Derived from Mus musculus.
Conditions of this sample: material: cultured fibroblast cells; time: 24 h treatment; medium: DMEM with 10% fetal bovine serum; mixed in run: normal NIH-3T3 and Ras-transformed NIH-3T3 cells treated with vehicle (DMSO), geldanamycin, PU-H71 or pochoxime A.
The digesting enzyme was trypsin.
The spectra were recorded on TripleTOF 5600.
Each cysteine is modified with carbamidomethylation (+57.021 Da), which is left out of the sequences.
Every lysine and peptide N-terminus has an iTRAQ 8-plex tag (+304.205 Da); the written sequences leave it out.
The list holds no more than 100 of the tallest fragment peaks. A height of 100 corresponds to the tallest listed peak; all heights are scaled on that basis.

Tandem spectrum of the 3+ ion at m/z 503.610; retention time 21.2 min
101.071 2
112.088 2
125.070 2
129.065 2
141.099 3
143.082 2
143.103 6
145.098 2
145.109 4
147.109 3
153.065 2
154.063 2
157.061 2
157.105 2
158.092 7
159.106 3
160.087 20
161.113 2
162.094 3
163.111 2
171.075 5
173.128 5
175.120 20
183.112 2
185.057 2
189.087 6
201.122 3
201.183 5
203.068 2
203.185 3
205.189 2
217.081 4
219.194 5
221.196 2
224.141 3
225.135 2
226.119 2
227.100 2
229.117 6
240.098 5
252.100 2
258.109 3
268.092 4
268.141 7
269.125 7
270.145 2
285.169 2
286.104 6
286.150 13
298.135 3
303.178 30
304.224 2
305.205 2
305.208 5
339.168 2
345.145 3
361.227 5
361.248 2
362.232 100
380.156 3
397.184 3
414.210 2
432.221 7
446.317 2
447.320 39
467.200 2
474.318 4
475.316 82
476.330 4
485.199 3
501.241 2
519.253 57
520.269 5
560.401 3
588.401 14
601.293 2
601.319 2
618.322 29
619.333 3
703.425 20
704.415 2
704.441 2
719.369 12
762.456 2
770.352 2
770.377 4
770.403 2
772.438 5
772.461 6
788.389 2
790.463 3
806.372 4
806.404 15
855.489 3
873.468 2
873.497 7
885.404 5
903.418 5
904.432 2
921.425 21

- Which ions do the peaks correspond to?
  175.12: y1 +R | 303.18: y2 +Q | 432.22: y3 +E | 519.25: y4 +S | 618.32: y5 +V | 719.37: y6 +T | 806.40: y7 +S | 921.43: y8 +D | 362.23: b1 +G | 475.32: b2 +I | 588.40: b3 +I | 703.43: b4 +D | 790.46: b5 +S | 158.09: y1-NH3 | 285.17: y2-H2O | 286.15: y2-NH3 | 414.21: y3-H2O | 501.24: y4-H2O | 601.29: y5-NH3 | 788.39: y7-H2O | 903.42: y8-H2O | 772.46: b5-H2O | 873.50: b6-H2O | 447.32: a2 | 560.40: a3 | 171.08: int. ST-H2O | 173.13: int. TV-CO | 183.11: int. TV-H2O | 185.06: int. DS-H2O | 189.09: int. ST | 201.12: int. TV | 203.07: int. DS | 217.08: int. SE | 229.12: int. ID | 240.10: int. EQ-H2O | 258.11: int. EQ | 101.07: Q immonium | 112.09: R-NH3 immonium

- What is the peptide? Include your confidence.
  GIIDSTVSEQR [99%]